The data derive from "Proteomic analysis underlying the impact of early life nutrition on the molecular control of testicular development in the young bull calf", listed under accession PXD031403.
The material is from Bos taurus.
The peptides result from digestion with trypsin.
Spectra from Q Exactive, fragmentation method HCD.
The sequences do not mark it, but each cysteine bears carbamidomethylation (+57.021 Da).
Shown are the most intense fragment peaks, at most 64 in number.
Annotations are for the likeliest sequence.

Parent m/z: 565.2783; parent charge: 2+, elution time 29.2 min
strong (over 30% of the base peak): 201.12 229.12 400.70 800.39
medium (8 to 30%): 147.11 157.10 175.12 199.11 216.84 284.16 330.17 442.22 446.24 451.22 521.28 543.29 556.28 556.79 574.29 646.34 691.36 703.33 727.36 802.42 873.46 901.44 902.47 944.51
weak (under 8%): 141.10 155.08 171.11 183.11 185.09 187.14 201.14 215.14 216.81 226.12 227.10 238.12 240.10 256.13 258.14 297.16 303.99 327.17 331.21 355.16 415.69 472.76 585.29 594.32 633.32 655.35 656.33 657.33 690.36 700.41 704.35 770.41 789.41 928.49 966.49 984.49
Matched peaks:
175.12: y1 +R
446.24: y4 +AAE
574.29: y5 +Q
703.33: y6 +E
800.39: y7 +P
400.70: y7(2+)
901.44: y8 +T
451.22: y8(2+)
229.12: b2 +DL
330.17: b3 +T
442.22: y8-H2O(2+)
201.12: a2
556.28: prec-H2O(2+)
171.11: int. TP-CO
187.14: int. LT-CO
199.11: int. TP
215.14: int. LT
227.10: int. PE
355.16: int. PEQ
Putative peptide: DLTPEQAAER [secure]
Modifications: none; Molecular formula: C46H76N14O19; Theoretical neutral mass: 1128.5411 Da; Bond coverage: 6 of 9; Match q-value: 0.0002; Protein match: Galactose-1-phosphate uridylyltransferase (GALT, A0AAF6DM13); Protein positions: 346-355; Organism: Bos taurus; Order not fixed by the main ion series: D1-L2, A7-E9